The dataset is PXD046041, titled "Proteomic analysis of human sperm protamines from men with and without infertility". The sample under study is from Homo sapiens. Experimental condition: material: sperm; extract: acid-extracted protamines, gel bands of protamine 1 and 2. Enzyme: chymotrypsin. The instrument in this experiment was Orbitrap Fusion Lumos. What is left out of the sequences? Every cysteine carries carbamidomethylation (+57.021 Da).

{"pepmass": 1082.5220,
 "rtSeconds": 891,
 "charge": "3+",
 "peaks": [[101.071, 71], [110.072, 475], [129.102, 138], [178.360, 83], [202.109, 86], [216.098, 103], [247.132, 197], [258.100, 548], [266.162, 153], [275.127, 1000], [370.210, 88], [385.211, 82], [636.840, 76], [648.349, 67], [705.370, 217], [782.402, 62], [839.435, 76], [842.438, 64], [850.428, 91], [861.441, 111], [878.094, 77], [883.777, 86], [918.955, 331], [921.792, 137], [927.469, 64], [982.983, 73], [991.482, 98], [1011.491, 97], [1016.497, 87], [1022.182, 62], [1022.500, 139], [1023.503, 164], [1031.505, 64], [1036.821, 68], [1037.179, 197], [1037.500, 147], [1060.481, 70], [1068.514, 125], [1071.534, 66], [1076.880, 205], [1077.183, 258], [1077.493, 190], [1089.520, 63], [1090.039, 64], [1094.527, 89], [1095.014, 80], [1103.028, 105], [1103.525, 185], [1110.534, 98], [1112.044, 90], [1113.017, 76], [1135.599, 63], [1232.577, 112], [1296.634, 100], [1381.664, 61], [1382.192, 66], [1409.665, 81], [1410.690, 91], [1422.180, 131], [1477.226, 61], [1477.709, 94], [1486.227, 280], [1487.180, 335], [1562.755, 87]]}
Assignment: HHKGGKAHRGTQNPSQDQGNSPSGKGISSQY (90%)
Modified residues: none
Monoisotopic mass: 3244.5470 Da
Explained intensity: 56%
Bonds covered: 14 of 30
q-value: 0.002
Source protein: Semenogelin-1 (SEMG1, P04279)
Residues: 129-159
Organism: Homo sapiens
Observed mass: 3244.544 Da
Specificity: one end was not made by the enzyme
Residues the ladder does not order: G4-Q12, P14-Q16, P22-S23, G26-I27, S28-Y31
Peak annotations: 275.127: b2; 110.072: imm(H); 918.955: b17²⁺; 1486.227: y29²⁺; 705.370: b13²⁺; 247.132: a2; 1103.525: b21-NH3²⁺; 1023.503: y10; 266.162: int(HK); 1422.180: y28²⁺; 1068.514: b20²⁺; 1232.577: b24²⁺; 861.441: b16²⁺; 1103.028: b21-H2O²⁺; 216.098: int(SQ); 1296.634: b25²⁺; 1110.534: y11; 1011.491: b19²⁺; 1477.709: y29-NH3²⁺; 1410.690: y14 M+1; 1112.044: b21²⁺; 370.210: int(PSGK); 202.109: b3²⁺; 385.211: b3-H2O; 1409.665: y14; 839.435: y8; 982.983: b18²⁺; 101.071: imm(Q); 648.349: b12²⁺; 782.402: y7; 1381.664: b27²⁺; 1477.226: y29-H2O²⁺